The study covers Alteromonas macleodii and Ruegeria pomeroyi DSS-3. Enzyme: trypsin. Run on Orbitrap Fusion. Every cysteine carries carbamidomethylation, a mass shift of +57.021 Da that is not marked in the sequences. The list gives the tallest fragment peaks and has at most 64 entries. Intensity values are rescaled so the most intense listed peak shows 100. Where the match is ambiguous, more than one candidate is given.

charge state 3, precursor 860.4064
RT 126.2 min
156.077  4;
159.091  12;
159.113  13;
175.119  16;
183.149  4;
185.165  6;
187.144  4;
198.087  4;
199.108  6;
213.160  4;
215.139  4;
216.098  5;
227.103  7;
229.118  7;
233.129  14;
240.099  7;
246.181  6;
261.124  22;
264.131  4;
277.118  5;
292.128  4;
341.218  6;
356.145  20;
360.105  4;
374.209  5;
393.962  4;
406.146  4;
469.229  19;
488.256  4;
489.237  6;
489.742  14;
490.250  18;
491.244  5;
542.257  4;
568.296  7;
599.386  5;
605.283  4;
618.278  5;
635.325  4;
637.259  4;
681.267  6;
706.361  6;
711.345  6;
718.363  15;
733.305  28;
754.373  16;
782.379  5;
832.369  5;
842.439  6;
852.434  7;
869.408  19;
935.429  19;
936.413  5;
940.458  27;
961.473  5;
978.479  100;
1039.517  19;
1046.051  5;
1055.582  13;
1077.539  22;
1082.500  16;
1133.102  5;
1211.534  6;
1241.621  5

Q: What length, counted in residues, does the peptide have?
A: Residue count: 21.

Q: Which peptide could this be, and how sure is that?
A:
1. LVQM[+15.9949]FADNFEQYVPYIDEDVK (prob. 99%)

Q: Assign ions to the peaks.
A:
- 185.165: a2
- 213.160: b2
- 246.181: y2
- 341.218: b3
- 360.105: internal DED
- 374.209: internal PYI
- 488.256: b4
- 489.237: internal PYID
- 489.742: y8²⁺
- 490.250: y4
- 605.283: y5
- 618.278: internal PYIDE
- 635.325: b5
- 706.361: b6
- 718.363: y6
- 733.305: internal PYIDED
- 935.429: b8
- 978.479: y8
- 1077.539: y9
- 1082.500: b9
- 1211.534: b10

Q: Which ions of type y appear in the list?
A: y2, y4, y5, y6, y8 and y9.

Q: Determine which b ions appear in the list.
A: b2, b3, b4, b5, b6, b8, b9 and b10.

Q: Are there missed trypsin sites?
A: Missed cleavages: none.

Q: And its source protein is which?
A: Phosphoenolpyruvate carboxykinase (ATP) (pckA, Q5LVJ2, Ruegeria pomeroyi), residues 507 to 527.